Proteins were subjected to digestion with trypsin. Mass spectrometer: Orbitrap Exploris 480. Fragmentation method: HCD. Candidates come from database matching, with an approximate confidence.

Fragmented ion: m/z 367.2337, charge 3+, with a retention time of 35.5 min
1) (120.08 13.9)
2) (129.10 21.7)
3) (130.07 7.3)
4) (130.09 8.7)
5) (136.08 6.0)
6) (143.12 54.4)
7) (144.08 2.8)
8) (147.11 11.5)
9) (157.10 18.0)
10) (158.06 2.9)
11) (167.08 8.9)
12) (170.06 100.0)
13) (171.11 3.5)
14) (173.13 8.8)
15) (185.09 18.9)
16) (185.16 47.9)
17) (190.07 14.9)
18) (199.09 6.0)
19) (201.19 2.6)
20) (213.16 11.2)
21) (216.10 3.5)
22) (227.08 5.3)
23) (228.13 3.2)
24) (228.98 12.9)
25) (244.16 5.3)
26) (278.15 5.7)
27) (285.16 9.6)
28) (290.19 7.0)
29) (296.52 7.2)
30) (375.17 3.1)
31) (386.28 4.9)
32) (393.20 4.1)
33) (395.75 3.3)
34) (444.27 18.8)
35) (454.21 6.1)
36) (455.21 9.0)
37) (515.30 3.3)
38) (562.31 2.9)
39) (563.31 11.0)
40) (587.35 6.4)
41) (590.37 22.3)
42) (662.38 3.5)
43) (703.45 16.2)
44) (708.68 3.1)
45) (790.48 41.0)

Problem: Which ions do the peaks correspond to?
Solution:
147.11: y1 +K
244.16: y2 +P
386.28: y3 +K[Methyl]
590.37: y5 +GF
703.45: y6 +L
790.48: y7 +S
395.75: y7 2+
444.27: y8 2+ +P
296.52: y8 3+
213.16: b2 +VL
129.10: y1-H2O
130.09: y1-NH3
185.16: a2
120.08: F immonium

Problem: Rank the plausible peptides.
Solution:
1) VLPSLGFK[Methyl]PK (90%)